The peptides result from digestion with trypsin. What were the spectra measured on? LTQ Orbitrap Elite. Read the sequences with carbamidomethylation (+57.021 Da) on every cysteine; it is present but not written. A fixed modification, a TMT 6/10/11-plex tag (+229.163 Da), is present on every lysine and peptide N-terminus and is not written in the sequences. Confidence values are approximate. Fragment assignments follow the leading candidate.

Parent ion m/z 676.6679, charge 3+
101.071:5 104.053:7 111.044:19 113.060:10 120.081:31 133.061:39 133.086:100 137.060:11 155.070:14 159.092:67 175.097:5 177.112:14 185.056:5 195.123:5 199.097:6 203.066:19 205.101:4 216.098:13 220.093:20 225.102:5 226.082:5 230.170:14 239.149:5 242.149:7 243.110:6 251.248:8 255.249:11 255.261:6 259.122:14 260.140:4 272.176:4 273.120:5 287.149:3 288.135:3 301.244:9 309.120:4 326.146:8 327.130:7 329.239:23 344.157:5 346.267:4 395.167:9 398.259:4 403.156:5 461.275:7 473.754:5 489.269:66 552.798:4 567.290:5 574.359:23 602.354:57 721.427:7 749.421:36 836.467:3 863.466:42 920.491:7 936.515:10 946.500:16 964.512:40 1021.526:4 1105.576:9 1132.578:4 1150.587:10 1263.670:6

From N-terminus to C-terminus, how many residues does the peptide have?
Residues: 15.

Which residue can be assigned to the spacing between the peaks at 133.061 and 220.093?
The gap equals 87.032 and corresponds to serine (S), which has a residue mass of 87.032.

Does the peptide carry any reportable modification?
No modification to report.

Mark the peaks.
133.061 y1 +N
220.093 y2 +S
329.239 b1 +V
489.269 b2 +C
602.354 b3 +I
749.421 b4 +F
863.466 b5 +N
964.512 b6 +T
1150.587 b7 +W
1263.670 b8 +L
203.066 y2-NH3
273.120 y3-H2O
946.500 b6-H2O
1132.578 b7-H2O
301.244 a1
461.275 a2
574.359 a3
721.427 a4
936.515 a6
216.098 int NT
242.149 int LQ
243.110 int QN
260.140 int TW-CO
288.135 int TW
326.146 int QNT-H2O
344.157 int QNT
101.071 imm. Q
104.053 imm. M
120.081 imm. F
159.092 imm. W
230.170 intact tag

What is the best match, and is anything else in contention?
  VCIFNTWLQNTMASN (confidence 99%)